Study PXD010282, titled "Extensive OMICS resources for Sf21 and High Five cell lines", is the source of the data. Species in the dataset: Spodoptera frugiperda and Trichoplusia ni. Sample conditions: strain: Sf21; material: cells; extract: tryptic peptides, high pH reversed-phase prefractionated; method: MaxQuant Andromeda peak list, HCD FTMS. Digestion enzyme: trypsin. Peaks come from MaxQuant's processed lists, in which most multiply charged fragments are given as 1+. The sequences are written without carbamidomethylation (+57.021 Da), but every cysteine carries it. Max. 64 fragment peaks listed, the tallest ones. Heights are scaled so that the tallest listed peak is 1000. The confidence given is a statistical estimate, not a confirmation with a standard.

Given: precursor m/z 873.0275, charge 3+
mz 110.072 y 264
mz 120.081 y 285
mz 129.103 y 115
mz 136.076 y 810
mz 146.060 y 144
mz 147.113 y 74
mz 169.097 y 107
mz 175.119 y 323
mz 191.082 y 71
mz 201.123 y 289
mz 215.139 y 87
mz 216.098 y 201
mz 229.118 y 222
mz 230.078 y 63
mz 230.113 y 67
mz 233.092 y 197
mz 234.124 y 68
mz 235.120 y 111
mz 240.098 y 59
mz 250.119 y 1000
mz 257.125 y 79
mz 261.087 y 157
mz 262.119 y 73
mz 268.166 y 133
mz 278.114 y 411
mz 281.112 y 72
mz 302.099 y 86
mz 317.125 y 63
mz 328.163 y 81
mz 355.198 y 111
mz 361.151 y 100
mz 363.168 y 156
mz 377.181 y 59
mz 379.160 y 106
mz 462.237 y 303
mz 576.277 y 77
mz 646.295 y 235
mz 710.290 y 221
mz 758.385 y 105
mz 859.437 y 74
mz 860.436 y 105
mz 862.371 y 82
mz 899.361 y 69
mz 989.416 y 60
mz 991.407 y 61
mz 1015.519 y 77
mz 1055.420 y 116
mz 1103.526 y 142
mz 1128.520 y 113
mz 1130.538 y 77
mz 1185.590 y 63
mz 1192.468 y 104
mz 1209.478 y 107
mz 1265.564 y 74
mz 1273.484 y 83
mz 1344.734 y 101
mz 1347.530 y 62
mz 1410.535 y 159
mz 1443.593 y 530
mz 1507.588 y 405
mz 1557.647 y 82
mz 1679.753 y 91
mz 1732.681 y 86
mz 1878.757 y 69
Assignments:
175.119	y1
377.181	y3
710.290	y5
1055.420	y8
1273.484	y9
1410.535	y10
1507.588	y11
1878.757	y14
989.416	y15++
278.114	b2
379.160	b3
646.295	y5-CH4SO
862.371	y7-CH4SO
1209.478	y9-CH4SO
1443.593	y11-CH4SO
1557.647	y12-CH4SO
1732.681	y13-NH3
261.087	b2-NH3
361.151	b3-H2O
250.119	a2
201.123	int VE-CO
216.098	int TN
229.118	int VE
234.124	int NF-CO
235.120	int PH
262.119	int NF
363.168	int TNF
462.237	int TNFV
110.072	immonium H
120.081	immonium F
136.076	immonium Y
ID: NYTNFVEQNPHW(+31.99)ETDWM(+15.99)SDR
Confidence: 80%
Other possibilities: NYTNFVEQNPHW(+31.99)ETDW(+15.99)MSDR [5%]
The doubt is over which residue is modified.
Neutral mass: 2616.061 Da